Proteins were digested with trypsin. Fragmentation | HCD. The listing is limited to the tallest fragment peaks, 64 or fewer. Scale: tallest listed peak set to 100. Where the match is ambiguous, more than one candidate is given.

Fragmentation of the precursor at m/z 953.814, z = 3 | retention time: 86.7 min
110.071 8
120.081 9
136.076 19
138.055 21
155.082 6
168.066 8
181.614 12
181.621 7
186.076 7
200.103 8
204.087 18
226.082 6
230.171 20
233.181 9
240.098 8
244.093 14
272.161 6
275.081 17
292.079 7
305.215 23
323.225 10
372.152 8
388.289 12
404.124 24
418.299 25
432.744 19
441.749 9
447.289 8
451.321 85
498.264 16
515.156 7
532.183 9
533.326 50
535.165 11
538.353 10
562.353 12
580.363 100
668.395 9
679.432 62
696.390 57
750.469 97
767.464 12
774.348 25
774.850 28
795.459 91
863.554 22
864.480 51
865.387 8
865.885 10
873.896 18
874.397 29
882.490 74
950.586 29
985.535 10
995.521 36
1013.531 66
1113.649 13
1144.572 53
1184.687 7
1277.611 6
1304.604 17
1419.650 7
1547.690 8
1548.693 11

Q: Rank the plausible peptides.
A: (tmtpro)-LDYVSMMC(cam)NEQAYSIAVEK(tmtpro) (secure)

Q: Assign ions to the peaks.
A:
ion	m/z
y1	451.321
y2	580.363
y3	679.432
y4	750.469
y5	863.554
y6	950.586
y7	1113.649
y8	1184.687
b1	418.299
b2	533.326
b3	696.390
b4	795.459
b5	882.490
b6	1013.531
b7	1144.572
b8	1304.604
b10	1547.690
y2-18	562.353
b5-18	864.480
b6-18	995.521
a3	668.395
a4	767.464
a6	985.535
QA internal	200.103
NE-18 internal	226.082
NE internal	244.093
SIA internal	272.161
C(cam)N internal	275.081
MC(cam) internal	292.079
NEQ internal	372.152
C(cam)NE internal	404.124
C(cam)NEQ internal	532.183
MC(cam)NE internal	535.165
Imm-Y	136.076
intact tag	305.215
b10 13C	1548.693

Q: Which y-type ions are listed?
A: y1, y2, y3, y4, y5, y6, y7 and y8.

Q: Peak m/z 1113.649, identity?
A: m/z 1113.649 represents y7, namely the last 7 residues (YSIAVEK), charge 1+.